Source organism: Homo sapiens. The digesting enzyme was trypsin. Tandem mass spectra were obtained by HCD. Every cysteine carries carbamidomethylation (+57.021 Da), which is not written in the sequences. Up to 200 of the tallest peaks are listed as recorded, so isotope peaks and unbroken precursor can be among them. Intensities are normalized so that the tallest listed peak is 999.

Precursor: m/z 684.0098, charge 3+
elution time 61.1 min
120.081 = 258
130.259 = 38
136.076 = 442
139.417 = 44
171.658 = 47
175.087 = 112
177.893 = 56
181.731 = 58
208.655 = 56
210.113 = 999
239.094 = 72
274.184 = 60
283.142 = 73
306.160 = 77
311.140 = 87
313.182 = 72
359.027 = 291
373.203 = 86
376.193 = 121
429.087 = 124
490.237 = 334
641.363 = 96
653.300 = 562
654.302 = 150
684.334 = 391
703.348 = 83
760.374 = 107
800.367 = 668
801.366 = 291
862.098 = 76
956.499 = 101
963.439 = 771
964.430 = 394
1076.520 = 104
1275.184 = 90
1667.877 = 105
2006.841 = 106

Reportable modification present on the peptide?
No reportable modification.

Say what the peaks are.
120.08 Imm-F, 136.08 Imm-Y, 283.14 int. YF-CO, 306.16 a2+, 311.14 int. YF, 376.19 y3+, 490.24 y4+, 653.30 y5+, 654.30 y5+ isotope, 703.35 b6+, 760.37 b7+, 800.37 y6+, 801.37 y6+ isotope, 956.50 b9-H2O+, 963.44 y7+, 1076.52 y8+

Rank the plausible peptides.
* FWAGLQGLTIYFYNSNR, 0.99

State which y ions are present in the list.
y3, y4, y5, y6, y7 and y8.